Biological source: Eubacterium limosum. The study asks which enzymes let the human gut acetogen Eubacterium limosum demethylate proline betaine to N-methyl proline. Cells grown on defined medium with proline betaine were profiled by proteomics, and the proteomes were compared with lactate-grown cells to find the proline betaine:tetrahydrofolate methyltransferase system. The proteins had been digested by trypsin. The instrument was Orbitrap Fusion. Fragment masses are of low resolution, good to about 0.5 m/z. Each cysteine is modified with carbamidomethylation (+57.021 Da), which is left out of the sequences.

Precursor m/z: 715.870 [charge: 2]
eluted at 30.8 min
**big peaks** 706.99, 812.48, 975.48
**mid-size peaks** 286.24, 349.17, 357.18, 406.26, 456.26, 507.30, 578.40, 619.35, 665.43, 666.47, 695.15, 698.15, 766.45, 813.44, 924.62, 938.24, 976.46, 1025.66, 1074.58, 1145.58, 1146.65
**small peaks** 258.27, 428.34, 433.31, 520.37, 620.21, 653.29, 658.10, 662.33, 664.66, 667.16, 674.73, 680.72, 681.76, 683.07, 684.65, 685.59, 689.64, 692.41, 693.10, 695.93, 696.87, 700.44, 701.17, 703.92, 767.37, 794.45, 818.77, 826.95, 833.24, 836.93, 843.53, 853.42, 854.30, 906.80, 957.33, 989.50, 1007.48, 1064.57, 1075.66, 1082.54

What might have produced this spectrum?
  VWAVYFSATGTTK, probability 0.99

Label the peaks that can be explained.
258.27: a2; 286.24: b2; 349.17: y3; 357.18: b3; 406.26: y4; 428.34: a4; 456.26: b4; 507.30: y5; 578.40: y6; 619.35: b5; 620.21: b5 M+1; 665.43: y7; 706.99: p-H2O^2; 766.45: b6; 767.37: b6 M+1; 794.45: y8-H2O; 812.48: y8; 813.44: y8 M+1; 853.42: b7; 854.30: b7 M+1; 924.62: b8; 975.48: y9; 976.46: y9 M+1; 1007.48: b9-H2O; 1025.66: b9; 1064.57: b10-H2O; 1074.58: y10; 1075.66: y10 M+1; 1082.54: b10; 1145.58: y11; 1146.65: y11 M+1

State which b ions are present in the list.
b2, b3, b4, b5, b6, b7, b8, b9 and b10.

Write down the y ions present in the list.
y3, y4, y5, y6, y7, y8, y9, y10 and y11.